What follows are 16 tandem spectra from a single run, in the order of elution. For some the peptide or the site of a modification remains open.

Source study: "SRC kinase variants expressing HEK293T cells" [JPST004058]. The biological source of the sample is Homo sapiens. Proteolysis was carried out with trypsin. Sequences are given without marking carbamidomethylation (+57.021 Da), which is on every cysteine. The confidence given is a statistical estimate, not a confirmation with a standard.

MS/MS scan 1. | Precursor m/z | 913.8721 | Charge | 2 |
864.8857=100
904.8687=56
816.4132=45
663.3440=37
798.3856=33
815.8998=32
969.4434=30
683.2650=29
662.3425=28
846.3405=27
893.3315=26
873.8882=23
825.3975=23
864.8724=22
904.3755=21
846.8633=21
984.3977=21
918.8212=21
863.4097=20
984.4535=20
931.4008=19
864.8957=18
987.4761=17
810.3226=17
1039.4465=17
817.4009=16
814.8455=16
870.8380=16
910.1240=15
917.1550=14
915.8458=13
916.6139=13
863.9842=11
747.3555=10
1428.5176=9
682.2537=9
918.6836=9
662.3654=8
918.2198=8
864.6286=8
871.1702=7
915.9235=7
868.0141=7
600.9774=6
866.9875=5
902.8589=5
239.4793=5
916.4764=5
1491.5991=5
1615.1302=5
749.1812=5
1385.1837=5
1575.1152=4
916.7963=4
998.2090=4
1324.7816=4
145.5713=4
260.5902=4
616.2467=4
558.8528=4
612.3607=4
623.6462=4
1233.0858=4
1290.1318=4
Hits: {"KRDS(ph)DAGSST(ph)PTTSTR": "40%", "KRDS(ph)DAGSS(ph)TPTTSTR": "20%", "KRDS(ph)DAGS(ph)STPTTSTR": "15%"}
The site of the modification is ambiguous.
Interpreted peaks for the leading candidate: [(864.8857, "precursor-H3PO4 2+"), (904.8687, "precursor-H2O 2+"), (662.3425, "y6"), (984.3977, "b9"), (810.3226, "b7"), (682.2537, "b5")]

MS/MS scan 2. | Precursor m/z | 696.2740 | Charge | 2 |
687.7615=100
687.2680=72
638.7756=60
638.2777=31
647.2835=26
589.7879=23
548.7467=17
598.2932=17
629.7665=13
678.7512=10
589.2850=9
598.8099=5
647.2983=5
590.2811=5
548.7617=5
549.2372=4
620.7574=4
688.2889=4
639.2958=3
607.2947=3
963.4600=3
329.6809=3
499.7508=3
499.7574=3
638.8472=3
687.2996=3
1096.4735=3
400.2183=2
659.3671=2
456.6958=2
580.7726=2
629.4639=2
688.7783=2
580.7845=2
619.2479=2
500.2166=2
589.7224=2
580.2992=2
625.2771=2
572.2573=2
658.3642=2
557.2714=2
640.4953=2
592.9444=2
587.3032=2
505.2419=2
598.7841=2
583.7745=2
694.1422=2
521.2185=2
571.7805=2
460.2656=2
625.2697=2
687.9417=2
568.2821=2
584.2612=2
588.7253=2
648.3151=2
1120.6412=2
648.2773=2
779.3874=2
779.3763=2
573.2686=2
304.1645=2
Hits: {"QS(ph)PSSS(ph)PTRER": "60%", "QS(ph)PSS(ph)SPTRER": "25%", "QS(ph)PS(ph)SSPTRER": "10%"}
The site of the modification is ambiguous.
Interpreted peaks for the leading candidate: [(687.7615, "precursor-NH3 2+"), (687.2680, "precursor-H2O 2+"), (647.2835, "precursor-H3PO4 2+"), (548.7467, "y9 2+"), (329.6809, "y5 2+"), (499.7574, "y9-H3PO4 2+"), (1096.4735, "y9"), (456.6958, "y7 2+"), (500.2166, "y8 2+"), (658.3642, "y5"), (460.2656, "y3"), (304.1645, "y2")]

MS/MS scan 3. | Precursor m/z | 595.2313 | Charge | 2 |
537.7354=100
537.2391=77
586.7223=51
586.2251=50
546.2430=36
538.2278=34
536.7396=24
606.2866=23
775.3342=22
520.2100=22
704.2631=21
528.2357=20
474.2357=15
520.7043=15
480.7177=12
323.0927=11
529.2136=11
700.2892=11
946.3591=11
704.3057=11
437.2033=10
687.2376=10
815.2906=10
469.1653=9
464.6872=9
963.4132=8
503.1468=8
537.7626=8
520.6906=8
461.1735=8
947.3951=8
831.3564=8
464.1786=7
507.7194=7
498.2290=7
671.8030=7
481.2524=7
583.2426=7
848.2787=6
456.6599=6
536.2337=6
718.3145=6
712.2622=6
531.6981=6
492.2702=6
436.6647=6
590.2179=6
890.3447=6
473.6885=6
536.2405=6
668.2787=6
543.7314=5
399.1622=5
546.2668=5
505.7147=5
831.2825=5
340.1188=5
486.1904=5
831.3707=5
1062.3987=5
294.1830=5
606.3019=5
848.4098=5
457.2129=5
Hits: {"QDGGQNES(ph)FK": "99%"}
Modified residues: phosphorylation on S8
Error: +2.7 ppm
Share of listed intensity explained: 33%
Bonds covered: 5 of 9
Residues whose order the peaks leave open: Q1-D2, G3-Q5, F9-K10
Interpreted peaks: [(586.7223, "precursor-NH3 2+"), (586.2251, "precursor-H2O 2+"), (546.2430, "precursor-H3PO4 2+"), (606.2866, "y5-H3PO4"), (704.2631, "y5"), (946.3591, "y8"), (687.2376, "y5-NH3"), (815.2906, "y6-NH3"), (469.1653, "b5-NH3"), (464.6872, "y8-H2O 2+"), (963.4132, "y9-H3PO4"), (461.1735, "y3"), (712.2622, "b7-NH3"), (436.6647, "y7-NH3 2+"), (590.2179, "y4"), (473.6885, "y8 2+"), (340.1188, "b4-H2O"), (486.1904, "b5"), (294.1830, "y2")]

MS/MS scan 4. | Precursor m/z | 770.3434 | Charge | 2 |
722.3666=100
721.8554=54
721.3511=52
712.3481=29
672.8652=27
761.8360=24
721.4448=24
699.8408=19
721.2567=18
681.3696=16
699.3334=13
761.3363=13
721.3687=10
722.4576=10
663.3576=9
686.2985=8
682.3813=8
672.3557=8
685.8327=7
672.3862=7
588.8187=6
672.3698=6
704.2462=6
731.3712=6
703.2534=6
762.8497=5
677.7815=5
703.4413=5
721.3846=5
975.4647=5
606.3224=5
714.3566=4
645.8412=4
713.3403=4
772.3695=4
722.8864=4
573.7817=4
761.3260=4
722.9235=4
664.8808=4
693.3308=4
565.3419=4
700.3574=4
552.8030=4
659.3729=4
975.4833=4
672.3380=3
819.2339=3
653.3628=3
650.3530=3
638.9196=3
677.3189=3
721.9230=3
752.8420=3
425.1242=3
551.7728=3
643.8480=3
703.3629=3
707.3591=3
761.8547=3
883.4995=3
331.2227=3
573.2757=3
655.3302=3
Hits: {"APQTS(ph)SS(ph)PPPVRR": "45%", "APQT(ph)SSS(ph)PPPVRR": "35%", "APQTS(ph)S(ph)SPPPVRR": "5%", "APQTSS(ph)S(ph)PPPVRR": "5%"}
The site of the modification is ambiguous.
Interpreted peaks for the leading candidate: [(721.3511, "precursor-H3PO4 2+"), (761.8360, "precursor-NH3 2+"), (721.4448, "y6"), (721.2567, "b7-H3PO4"), (761.3363, "precursor-H2O 2+"), (686.2985, "y11 2+"), (685.8327, "y12-H3PO4 2+"), (677.7815, "y11-NH3 2+"), (573.7817, "y10-H3PO4 2+ iso1"), (975.4833, "y8"), (819.2339, "b7"), (331.2227, "y2"), (573.2757, "y10-H3PO4 2+")]

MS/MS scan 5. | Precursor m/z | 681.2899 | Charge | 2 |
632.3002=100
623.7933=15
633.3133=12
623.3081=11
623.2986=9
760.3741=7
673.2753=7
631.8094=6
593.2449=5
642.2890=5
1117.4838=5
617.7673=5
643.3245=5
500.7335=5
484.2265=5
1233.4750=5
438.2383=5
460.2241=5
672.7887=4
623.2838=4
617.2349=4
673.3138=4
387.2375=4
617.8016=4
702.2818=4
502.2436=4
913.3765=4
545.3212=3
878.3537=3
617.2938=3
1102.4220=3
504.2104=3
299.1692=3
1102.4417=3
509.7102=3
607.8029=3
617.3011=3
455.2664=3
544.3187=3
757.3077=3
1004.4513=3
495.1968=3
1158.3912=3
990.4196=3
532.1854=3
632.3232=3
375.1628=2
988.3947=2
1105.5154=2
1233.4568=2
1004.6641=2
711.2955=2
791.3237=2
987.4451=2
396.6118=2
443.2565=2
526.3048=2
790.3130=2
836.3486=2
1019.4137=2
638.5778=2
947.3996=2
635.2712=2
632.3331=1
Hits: {"KMDETDASS(ph)AVK": "95%"}
Modified residues: phosphorylation on S9
Error: +5.2 ppm
Share of listed intensity explained: 45%
Bonds covered: 8 of 11
Residues whose order the peaks leave open: S9-K12
Interpreted peaks: [(632.3002, "precursor-H3PO4 2+"), (760.3741, "y8-H3PO4"), (642.2890, "y6"), (1117.4838, "b11-H3PO4"), (1233.4750, "y11"), (617.2349, "y11 2+"), (702.2818, "b6-H2O"), (878.3537, "b8"), (1102.4220, "y10"), (504.2104, "b4"), (509.7102, "b10-H3PO4 2+"), (544.3187, "y6-H3PO4"), (757.3077, "y7"), (1004.4513, "y10-H3PO4"), (375.1628, "b3"), (791.3237, "b7")]

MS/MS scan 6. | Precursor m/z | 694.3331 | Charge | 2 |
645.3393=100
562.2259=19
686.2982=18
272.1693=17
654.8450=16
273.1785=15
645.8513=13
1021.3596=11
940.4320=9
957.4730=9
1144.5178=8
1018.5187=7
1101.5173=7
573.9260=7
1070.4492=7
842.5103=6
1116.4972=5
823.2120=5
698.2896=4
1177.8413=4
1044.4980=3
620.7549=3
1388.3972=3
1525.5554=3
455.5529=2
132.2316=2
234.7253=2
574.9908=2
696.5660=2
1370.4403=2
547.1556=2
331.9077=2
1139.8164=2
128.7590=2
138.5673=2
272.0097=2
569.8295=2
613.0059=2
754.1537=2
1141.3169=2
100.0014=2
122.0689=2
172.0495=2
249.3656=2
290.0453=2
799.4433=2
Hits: {"SAGAGSPARPPS(ph)PR": "90%"}
Modified residues: phosphorylation on S12
Error: +8.0 ppm
Share of listed intensity explained: 51%
Bonds covered: 4 of 13
Residues whose order the peaks leave open: S1-A4, P7-S12, P13-R14
Interpreted peaks: [(645.3393, "precursor-H3PO4 2+"), (686.2982, "int PARPPS(ph)"), (272.1693, "y2"), (940.4320, "y8-NH3"), (957.4730, "y8"), (1018.5187, "b12-H3PO4"), (1101.5173, "y10"), (1116.4972, "b12"), (1044.4980, "y9")]

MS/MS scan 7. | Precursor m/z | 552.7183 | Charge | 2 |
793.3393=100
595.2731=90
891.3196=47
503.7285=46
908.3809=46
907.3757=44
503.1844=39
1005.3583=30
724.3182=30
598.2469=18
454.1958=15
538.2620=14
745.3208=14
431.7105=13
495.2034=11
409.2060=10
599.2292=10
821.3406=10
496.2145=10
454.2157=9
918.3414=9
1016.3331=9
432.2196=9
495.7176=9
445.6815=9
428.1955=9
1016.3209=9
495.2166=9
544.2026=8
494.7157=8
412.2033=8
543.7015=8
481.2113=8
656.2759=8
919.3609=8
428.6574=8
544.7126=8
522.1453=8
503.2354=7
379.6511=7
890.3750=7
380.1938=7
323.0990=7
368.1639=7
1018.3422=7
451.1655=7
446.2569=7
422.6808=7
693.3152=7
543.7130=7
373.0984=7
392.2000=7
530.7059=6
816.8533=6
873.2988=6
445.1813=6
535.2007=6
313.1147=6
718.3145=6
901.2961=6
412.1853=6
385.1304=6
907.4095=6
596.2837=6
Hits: {"VNS(ph)EGEFDK": "99%"}
Modified residues: phosphorylation on S3
Error: +4.4 ppm
Share of listed intensity explained: 60%
Bonds covered: 5 of 8
Residues whose order the peaks leave open: G5-E6, F7-K9
Interpreted peaks: [(793.3393, "y7-H3PO4"), (595.2731, "y5"), (891.3196, "y7"), (503.7285, "precursor-H3PO4 2+"), (908.3809, "y8-H3PO4 iso1"), (907.3757, "y8-H3PO4"), (503.1844, "y8 2+"), (1005.3583, "y8"), (724.3182, "y6"), (598.2469, "b6-H3PO4"), (454.1958, "y8-H3PO4 2+"), (745.3208, "b7-H3PO4"), (409.2060, "y3"), (544.2026, "precursor-NH3 2+"), (543.7130, "precursor-H2O 2+"), (873.2988, "y7-H2O"), (412.1853, "b4-H3PO4")]

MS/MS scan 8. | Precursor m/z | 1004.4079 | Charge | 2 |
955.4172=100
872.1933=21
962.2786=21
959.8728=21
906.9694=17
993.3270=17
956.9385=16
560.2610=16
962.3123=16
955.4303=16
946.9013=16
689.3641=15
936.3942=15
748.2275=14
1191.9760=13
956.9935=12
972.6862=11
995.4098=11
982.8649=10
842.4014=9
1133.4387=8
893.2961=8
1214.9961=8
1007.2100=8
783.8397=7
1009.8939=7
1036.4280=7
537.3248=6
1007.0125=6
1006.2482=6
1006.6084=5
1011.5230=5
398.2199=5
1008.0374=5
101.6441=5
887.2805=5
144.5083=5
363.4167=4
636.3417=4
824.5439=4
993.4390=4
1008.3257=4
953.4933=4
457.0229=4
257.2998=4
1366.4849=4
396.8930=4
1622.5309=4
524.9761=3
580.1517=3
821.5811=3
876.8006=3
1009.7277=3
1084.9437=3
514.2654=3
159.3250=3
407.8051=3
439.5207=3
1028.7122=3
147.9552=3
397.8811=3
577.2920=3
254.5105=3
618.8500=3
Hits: {"TLTDEVNS(ph)PDS(ph)DRRDK": "35%", "T(ph)LTDEVNSPDS(ph)DRRDK": "15%", "T(ph)LTDEVNS(ph)PDSDRRDK": "5%"}
The site of the modification is ambiguous.
Interpreted peaks for the leading candidate: [(955.4172, "precursor-H3PO4 2+"), (560.2610, "b5"), (689.3641, "y5"), (995.4098, "precursor-H2O 2+"), (842.4014, "b8-H3PO4")]

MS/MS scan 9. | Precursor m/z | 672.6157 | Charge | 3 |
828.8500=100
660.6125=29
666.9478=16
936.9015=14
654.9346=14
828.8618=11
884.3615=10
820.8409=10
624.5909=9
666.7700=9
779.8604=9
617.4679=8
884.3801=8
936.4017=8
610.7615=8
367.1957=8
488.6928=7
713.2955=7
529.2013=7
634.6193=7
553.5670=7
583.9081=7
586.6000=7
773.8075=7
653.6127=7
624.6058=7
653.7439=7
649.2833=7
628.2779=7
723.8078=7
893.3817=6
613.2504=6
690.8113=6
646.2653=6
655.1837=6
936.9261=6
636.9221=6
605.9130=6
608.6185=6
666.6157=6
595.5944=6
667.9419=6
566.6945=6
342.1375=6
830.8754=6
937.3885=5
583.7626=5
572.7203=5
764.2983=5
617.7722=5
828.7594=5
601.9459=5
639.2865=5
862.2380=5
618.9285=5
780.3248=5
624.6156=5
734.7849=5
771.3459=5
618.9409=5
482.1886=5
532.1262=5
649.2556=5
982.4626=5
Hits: {"GSSQPNLSTSHS(ph)EQEYGK": "70%", "GSSQPNLSTS(ph)HSEQEYGK": "10%"}
The site of the modification is ambiguous.
Interpreted peaks for the leading candidate: [(828.8500, "y14 2+"), (666.9478, "precursor-NH3 3+"), (936.9015, "y16 2+ iso1"), (884.3615, "y15-NH3 2+"), (666.7700, "y11 2+"), (779.8604, "y14-H3PO4 2+"), (936.4017, "y16 2+"), (367.1957, "y3"), (529.2013, "y8 2+"), (653.6127, "y17 3+"), (666.6157, "precursor-H2O 3+"), (342.1375, "b4-H2O"), (572.7203, "y9 2+"), (617.7722, "y11-H3PO4 2+"), (780.3248, "y13 2+")]

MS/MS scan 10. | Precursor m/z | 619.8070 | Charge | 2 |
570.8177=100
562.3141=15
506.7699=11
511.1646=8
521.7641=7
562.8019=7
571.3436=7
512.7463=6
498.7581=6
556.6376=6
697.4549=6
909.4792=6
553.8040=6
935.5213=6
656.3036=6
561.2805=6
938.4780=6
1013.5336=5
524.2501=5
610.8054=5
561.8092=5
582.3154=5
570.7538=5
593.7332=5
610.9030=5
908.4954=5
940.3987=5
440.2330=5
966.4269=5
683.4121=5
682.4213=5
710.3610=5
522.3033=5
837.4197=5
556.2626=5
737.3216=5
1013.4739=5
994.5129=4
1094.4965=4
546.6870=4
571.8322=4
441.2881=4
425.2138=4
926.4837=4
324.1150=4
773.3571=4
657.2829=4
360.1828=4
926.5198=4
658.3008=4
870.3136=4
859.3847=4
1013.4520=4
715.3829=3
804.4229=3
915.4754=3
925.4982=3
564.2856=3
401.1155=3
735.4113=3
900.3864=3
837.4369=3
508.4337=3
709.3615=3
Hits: {"KPITEIQDS(ph)K": "99%"}
Modified residues: phosphorylation on S9
Error: +3.2 ppm
Share of listed intensity explained: 34%
Bonds covered: 4 of 9
Residues whose order the peaks leave open: K1-P2, T4-I6, Q7-D8, S9-K10
Interpreted peaks: [(570.8177, "precursor-H3PO4 2+"), (506.7699, "y9-H3PO4 2+"), (610.8054, "precursor-H2O 2+"), (682.4213, "b6"), (994.5129, "b9-H3PO4"), (1013.4520, "y8"), (915.4754, "y8-H3PO4"), (925.4982, "b8"), (900.3864, "y7")]

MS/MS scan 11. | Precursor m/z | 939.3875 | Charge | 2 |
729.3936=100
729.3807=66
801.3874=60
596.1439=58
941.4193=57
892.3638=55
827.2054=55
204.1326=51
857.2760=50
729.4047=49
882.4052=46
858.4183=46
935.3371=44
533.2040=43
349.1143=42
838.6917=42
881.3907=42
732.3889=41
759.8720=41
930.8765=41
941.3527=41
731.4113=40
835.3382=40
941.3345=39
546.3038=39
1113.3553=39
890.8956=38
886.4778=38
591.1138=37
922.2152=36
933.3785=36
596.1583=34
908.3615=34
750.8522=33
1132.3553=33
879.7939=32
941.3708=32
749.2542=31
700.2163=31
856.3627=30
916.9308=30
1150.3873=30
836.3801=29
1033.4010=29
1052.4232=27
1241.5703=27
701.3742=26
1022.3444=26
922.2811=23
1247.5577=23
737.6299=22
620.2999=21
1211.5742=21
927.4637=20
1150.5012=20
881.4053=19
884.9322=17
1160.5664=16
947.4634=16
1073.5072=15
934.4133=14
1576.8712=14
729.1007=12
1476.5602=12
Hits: {"CTST(ph)TSSQSEPSEQLR": "45%", "CTSTT(ph)SSQSEPSEQLR": "30%", "CTSTTSS(ph)QSEPSEQLR": "5%"}
The site of the modification is ambiguous.
Interpreted peaks for the leading candidate: [(729.3936, "y6"), (858.4183, "y7"), (533.2040, "b5-H3PO4"), (349.1143, "b3"), (930.8765, "precursor-NH3 2+"), (835.3382, "b8-H3PO4"), (1132.3553, "b10-NH3"), (1247.5577, "y11"), (927.4637, "y8-H2O"), (1160.5664, "y10"), (1073.5072, "y9")]

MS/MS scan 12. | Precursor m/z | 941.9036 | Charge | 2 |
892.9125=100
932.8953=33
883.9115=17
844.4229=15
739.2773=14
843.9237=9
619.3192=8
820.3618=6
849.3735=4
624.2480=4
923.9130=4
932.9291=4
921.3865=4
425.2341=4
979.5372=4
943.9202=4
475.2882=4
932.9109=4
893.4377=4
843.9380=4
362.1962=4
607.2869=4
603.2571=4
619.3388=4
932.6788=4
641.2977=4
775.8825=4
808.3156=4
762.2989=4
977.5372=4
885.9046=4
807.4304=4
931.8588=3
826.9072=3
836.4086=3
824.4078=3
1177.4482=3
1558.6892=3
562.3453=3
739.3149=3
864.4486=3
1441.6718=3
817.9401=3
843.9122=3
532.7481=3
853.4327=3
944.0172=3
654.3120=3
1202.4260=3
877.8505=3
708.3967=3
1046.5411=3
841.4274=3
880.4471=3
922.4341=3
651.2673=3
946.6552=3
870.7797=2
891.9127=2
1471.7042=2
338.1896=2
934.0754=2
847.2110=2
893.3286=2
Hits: {"RAQS(ph)TDS(ph)LGTSGSLQSK": "85%", "RAQST(ph)DS(ph)LGTSGSLQSK": "10%"}
The site of the modification is ambiguous.
Modified residues: phosphorylation on S4 and phosphorylation on S7
Error: +3.0 ppm
Share of listed intensity explained: 49%
Bonds covered: 9 of 16
Residues whose order the peaks leave open: R1-T5, G12-S13, Q15-K17
Interpreted peaks for the leading candidate: [(892.9125, "precursor-H3PO4 2+"), (932.8953, "precursor-H2O 2+"), (739.2773, "b6"), (624.2480, "b5"), (921.3865, "b8-H3PO4"), (475.2882, "y4"), (362.1962, "y3"), (619.3388, "y6"), (641.2977, "b6-H3PO4"), (977.5372, "y10"), (807.4304, "y8"), (1177.4482, "b10"), (864.4486, "y9"), (1046.5411, "y11-H3PO4"), (338.1896, "b3-H2O")]

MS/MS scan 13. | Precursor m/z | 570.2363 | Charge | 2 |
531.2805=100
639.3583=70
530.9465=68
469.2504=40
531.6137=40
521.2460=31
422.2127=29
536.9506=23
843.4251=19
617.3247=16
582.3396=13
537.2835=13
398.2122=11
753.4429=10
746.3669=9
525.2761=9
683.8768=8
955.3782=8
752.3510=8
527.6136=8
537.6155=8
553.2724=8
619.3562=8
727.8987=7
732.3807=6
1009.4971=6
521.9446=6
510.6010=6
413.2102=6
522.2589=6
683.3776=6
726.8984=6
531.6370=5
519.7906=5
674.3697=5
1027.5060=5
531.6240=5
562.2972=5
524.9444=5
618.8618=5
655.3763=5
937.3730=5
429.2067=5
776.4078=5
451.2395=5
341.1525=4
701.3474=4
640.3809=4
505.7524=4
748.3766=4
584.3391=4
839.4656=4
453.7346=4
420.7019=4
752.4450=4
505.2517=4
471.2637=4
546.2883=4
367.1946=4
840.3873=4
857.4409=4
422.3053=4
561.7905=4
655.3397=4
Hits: {"NSS(ph)AFSYQR": "60%", "NS(ph)SAFSYQR": "20%"}
The site of the modification is ambiguous.
Interpreted peaks for the leading candidate: [(521.2460, "precursor-H3PO4 2+"), (553.2724, "y4"), (420.7019, "y7-H3PO4 2+"), (840.3873, "y7-H3PO4")]

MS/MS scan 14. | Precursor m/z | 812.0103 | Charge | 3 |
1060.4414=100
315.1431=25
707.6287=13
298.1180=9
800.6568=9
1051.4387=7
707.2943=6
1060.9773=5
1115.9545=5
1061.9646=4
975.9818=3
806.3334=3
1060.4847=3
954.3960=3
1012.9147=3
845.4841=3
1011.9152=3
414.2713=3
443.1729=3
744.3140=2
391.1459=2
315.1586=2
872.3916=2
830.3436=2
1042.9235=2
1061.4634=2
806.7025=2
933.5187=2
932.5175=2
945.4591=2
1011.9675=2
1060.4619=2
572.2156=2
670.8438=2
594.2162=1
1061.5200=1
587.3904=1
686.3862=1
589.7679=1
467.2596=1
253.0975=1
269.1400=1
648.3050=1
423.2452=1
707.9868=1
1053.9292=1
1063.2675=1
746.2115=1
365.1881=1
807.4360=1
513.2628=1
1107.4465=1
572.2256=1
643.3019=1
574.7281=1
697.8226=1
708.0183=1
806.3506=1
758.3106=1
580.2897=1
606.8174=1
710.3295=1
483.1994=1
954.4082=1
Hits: {"WQPDTEEEY(ph)EDSSGNVVNKK": "90%"}
Modified residues: phosphorylation on Y9
Error: +3.3 ppm
Share of listed intensity explained: 68%
Bonds covered: 6 of 19
Residues whose order the peaks leave open: W1-Q2, T5-D11, S13-N15, V16-K20
Interpreted peaks: [(1060.4414, "y18 2+"), (315.1431, "b2"), (707.6287, "y18 3+ iso1"), (298.1180, "b2-NH3"), (1051.4387, "y18-H2O 2+"), (707.2943, "y18 3+"), (1115.9545, "y19-NH3 2+"), (806.3334, "precursor-NH3 3+"), (954.3960, "y16 2+"), (845.4841, "y8"), (1011.9152, "y17 2+"), (830.3436, "y14-H2O 2+"), (933.5187, "y9 iso1"), (932.5175, "y9"), (587.3904, "y5"), (423.2452, "y8 2+"), (580.2897, "y11-NH3 2+")]

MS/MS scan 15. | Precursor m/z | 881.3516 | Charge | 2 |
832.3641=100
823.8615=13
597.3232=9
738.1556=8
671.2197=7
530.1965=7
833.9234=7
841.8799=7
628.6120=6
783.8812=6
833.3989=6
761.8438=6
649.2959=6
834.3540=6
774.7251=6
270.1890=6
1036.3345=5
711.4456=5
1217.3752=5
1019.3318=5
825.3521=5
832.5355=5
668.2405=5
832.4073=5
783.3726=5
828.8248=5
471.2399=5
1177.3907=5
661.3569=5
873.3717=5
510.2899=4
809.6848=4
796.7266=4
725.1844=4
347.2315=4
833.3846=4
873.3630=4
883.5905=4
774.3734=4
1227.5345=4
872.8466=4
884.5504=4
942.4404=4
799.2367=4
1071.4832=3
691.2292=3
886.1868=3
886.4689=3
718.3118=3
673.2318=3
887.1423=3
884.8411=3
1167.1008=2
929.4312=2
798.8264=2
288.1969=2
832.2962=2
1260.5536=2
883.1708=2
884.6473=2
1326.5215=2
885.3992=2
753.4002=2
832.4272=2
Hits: {"RLS(ph)SS(ph)ESEESYLSK": "50%", "RLS(ph)S(ph)SESEESYLSK": "40%", "RLSS(ph)S(ph)ESEESYLSK": "10%"}
The site of the modification is ambiguous.
Interpreted peaks for the leading candidate: [(832.3641, "precursor-H3PO4 2+"), (597.3232, "y5"), (270.1890, "b2"), (1036.3345, "b8"), (510.2899, "y4"), (347.2315, "y3"), (1227.5345, "y11-H3PO4"), (872.8466, "precursor-NH3 2+"), (942.4404, "y8"), (1071.4832, "y9"), (691.2292, "b5")]

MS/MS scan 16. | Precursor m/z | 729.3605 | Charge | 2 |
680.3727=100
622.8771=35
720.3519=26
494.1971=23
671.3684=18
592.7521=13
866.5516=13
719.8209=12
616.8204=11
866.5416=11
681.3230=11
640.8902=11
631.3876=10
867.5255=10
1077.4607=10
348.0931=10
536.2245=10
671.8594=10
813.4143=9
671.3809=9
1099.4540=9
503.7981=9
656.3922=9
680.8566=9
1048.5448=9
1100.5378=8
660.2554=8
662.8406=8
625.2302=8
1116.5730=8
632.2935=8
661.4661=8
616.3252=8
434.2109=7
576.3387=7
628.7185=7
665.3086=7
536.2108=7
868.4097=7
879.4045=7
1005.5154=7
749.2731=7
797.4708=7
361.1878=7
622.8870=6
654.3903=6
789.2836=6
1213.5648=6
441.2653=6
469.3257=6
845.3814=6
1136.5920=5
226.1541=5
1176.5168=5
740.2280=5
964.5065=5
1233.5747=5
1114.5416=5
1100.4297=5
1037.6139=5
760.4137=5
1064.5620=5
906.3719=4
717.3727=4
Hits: {"KPS(ph)TPLS(ph)EVIVK": "55%", "KPST(ph)PLS(ph)EVIVK": "45%"}
The site of the modification is ambiguous.
Interpreted peaks for the leading candidate: [(680.3727, "precursor-H3PO4 2+"), (720.3519, "precursor-H2O 2+"), (494.1971, "b4"), (866.5416, "y8-H3PO4"), (1099.4540, "b9"), (656.3922, "y6-H3PO4"), (1048.5448, "y9-NH3"), (616.3252, "y11-H3PO4 2+"), (665.3086, "y11 2+"), (226.1541, "b2"), (964.5065, "y8"), (1114.5416, "b10-H3PO4")]